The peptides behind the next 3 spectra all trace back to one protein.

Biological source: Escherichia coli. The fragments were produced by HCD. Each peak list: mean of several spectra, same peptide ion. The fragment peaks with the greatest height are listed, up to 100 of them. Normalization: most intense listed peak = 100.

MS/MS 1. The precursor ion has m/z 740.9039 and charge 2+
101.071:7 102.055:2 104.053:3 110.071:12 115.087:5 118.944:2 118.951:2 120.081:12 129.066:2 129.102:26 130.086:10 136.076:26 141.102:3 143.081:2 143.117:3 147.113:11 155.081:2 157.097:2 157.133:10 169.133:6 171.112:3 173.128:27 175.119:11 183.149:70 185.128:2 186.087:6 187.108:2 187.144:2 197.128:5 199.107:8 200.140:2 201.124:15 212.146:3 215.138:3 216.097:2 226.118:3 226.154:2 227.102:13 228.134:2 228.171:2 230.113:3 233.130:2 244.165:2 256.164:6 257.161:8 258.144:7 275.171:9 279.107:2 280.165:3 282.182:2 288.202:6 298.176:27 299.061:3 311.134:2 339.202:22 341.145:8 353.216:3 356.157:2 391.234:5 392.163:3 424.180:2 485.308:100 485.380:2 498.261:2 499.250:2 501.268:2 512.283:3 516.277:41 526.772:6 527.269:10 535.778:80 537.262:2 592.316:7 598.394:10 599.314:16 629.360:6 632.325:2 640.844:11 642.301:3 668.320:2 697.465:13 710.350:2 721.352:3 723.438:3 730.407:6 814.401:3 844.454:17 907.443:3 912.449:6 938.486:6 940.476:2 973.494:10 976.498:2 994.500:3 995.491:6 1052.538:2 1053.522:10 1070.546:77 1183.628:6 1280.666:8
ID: SLPLPENTLPNSAK (confident)
Peak annotations: y_10^2 535.778; y_10 1070.546; y_5 516.277; b_3 298.176; a_2 173.128; y_1-H2O 129.102; y_8 844.454; b_2 201.124; int(PE) 227.102; y_12^2 640.844; y_1 147.113; y_10-NH3^2 527.269; y_1-NH3 130.086; y_9 973.494; y_10-NH3 1053.522; int(PEN) 341.145; int(PE-CO) 199.107; y_11^2 592.316; y_6 629.360; y_7 730.407; y_11 1183.628; y_10-H2O^2 526.772; int(TL-H2O) 197.128; int(TL) 215.138; b_3-H2O 280.165; int(TL-CO) 187.144; y_5-H2O 498.261; int(NT) 216.097; y_10-H2O 1052.538; y_12-NH3^2 632.325; Imm-E 102.055; y_5-NH3 499.250; y_2-H2O 200.140

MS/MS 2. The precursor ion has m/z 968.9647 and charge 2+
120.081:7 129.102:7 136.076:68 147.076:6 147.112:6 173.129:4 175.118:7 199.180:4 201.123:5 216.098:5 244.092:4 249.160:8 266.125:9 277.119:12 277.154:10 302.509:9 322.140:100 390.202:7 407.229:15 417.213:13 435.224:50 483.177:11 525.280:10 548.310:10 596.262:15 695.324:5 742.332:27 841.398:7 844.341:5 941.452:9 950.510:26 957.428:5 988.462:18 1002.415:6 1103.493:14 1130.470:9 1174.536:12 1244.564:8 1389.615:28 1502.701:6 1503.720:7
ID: SAYLISQADFVGC[Carbamidomethyl]HQLQ (confident)
Peak annotations: b_3 322.140; Imm-Y 136.076; b_4 435.224; y_12 1389.615; y_6 742.332; y_8 988.462; a_4 407.229; y_9 1103.493; b_4-H2O 417.213; y_10 1174.536; int(GC[Carbamidomethyl]HQ) 483.177; int(YL) 277.154; y_4 525.280; b_5 548.310; int(HQ) 266.125; int(YL-CO) 249.160; Imm-F 120.081; y_7 841.398; y_13 isotope 1503.720; y_1 147.076; y_13 1502.701; y_12^2 695.324; int(IS) 201.123; int(SQ) 216.098; int(IS-CO) 173.129

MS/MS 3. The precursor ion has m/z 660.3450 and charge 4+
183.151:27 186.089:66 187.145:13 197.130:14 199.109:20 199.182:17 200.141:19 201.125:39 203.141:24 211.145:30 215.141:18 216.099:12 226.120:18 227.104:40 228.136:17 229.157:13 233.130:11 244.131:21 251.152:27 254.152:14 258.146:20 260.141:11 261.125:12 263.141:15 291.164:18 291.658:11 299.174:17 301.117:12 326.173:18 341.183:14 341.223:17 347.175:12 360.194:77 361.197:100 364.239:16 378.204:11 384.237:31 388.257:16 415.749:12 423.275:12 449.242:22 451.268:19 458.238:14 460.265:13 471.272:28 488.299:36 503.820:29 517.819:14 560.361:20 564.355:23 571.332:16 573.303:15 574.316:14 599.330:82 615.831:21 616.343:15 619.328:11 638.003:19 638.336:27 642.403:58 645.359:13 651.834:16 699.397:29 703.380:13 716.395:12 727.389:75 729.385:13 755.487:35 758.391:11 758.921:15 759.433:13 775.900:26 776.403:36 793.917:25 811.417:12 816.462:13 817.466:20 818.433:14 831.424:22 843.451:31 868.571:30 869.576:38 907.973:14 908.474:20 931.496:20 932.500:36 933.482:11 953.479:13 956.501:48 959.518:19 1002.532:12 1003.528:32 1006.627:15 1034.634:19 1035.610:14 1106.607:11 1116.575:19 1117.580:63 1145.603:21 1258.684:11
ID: RLNSQQPEVAEQLWKDAAADLQK (confident)
Peak annotations: b_5 599.330; b_6 727.389; y_17^2 956.501; b_3 384.237; y_15^2 843.451; a_6 699.397; b_4 471.272; y_17^3 isotope 638.336; y_14^2 793.917; y_8 831.424; y_10 1145.603; y_16^2 isotope 908.474; y_2-NH3 258.146; y_17^3 638.003; y_9 959.518; int(PEV) 326.173; b_5-H2O^2 291.164; y_3 388.257; a_5 571.332; y_10^2 573.303; y_16^2 907.973; y_5 574.316; b_8 953.479; y_6 645.359; y_7 716.395; y_13^2 758.391; y_11 1258.684; b_5-NH3^2 291.658

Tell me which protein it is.
Probable pyruvate-flavodoxin oxidoreductase (ydbK, P52647).

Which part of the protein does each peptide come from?
SLPLPENTLPNSAK (404-417), SAYLISQADFVGCHQLQ (477-493), RLNSQQPEVAEQLWKDAAADLQK (1134-1156).

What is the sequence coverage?
54 of 1174 residues, which is 5%.